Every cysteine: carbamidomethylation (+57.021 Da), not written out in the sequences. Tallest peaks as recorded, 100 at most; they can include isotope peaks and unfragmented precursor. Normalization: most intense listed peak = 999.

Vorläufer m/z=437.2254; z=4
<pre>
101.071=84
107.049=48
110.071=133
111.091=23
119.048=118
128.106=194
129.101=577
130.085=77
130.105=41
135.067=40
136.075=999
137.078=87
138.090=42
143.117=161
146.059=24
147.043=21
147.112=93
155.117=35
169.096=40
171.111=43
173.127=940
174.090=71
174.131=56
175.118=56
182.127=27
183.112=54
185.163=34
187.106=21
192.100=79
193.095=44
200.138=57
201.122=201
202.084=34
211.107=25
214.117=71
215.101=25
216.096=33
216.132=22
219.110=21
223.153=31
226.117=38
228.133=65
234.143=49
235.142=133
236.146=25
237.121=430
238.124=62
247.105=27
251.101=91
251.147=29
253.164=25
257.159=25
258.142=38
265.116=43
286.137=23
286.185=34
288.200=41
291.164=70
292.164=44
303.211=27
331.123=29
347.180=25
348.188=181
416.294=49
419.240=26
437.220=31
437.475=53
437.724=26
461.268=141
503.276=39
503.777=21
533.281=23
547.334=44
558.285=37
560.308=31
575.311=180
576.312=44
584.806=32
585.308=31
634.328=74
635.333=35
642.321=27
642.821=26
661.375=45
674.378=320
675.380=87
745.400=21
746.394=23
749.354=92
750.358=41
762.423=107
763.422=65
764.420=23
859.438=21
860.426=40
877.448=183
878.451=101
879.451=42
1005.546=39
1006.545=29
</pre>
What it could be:
1. VTYVDYKDTNMLRK | 99%
Modified residues: none | Molecular formula: C77H124N20O24S | Monoisotopic mass: 1744.8818 Da | Cleavages seen: 11 of 13 | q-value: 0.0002 | Source protein: Small ribosomal subunit protein bS18A (rpsR1, P66470) | Residues the ladder does not order: V1-T2, Y3-V4
Matched peaks:
136.075 immonium Y
173.127 a2
129.101 y1-H2O
201.122 b2
877.448 y7
762.423 y6
878.451 y7 M+1
147.112 y1
137.078 immonium Y M+1
130.085 y1-NH3
763.422 y6 M+1
200.138 y3-NH3^2+
174.131 a2 M+1
183.112 b2-H2O
416.294 y3
661.375 y5
547.334 y4
879.451 y7 M+2
130.105 y1-H2O M+1
860.426 y7-NH3
1005.546 y8
503.276 y8^2+
286.185 y2-NH3
584.806 y9^2+
585.308 y9^2+ M+1
331.123 internal-DTN
1006.545 y8 M+1
303.211 y2
642.321 y10^2+
642.821 y10^2+ M+1
764.420 y6 M+2
503.777 y8^2+ M+1
859.438 y7-H2O
745.400 y6-NH3

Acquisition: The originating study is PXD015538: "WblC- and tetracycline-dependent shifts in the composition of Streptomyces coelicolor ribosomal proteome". The sample was prepared from Streptomyces coelicolor A3(2). The peptides result from digestion with trypsin. Fragmentation by HCD; spectra measured on Q Exactive.